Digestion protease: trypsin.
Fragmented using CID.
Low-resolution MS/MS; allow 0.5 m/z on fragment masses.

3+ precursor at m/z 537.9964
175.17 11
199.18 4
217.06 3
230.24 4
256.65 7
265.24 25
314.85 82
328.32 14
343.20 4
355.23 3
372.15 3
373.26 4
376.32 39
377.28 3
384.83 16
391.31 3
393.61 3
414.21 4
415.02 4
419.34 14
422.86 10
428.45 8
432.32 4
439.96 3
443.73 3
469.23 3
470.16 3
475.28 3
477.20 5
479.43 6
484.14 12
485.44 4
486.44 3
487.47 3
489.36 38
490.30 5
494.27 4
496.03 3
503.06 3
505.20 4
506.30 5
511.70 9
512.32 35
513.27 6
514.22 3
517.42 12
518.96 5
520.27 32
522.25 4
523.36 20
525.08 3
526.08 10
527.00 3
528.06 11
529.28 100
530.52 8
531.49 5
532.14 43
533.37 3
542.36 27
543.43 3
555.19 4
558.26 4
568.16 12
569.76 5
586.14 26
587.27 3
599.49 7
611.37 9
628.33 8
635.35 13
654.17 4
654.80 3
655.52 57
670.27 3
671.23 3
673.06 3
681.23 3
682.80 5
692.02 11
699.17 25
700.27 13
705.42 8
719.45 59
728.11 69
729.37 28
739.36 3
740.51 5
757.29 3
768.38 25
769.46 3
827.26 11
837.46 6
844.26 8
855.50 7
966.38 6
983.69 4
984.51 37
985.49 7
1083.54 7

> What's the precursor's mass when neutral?
Using (m/z − 1.00728) × 3, the mass is 1610.967 Da.

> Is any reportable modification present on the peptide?
Yes, list a TMT 6/10/11-plex tag on the N-terminus.

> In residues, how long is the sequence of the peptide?
Residues: 12.

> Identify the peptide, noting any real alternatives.
1) [+229.1629]-LAQLLSEVPTRR 0.99

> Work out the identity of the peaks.
175.17  y1
265.24  y4^2
314.85  y5^2
328.32  b4^2
343.20  b1
384.83  b5^2
419.34  b6-H2O^2
422.86  y7^2
432.32  y3
479.43  y8^2
529.28  y4
532.14  p-H2O^3
542.36  b3 or b8^2
611.37  y5-NH3
628.33  y5
635.35  y11^2
655.52  b4
719.45  b11^2
757.29  y6
768.38  b5
769.46  b5 iso1
844.26  y7
855.50  b6
984.51  b7
985.49  b7 iso1
1083.54  b8

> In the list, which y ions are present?
y1, y3, y4, y5, y6, y7, y8 and y11.

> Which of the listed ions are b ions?
b1, b4, b5, b6, b7, b8 and b11.

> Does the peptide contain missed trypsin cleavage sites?
1; cleavage was missed after R11.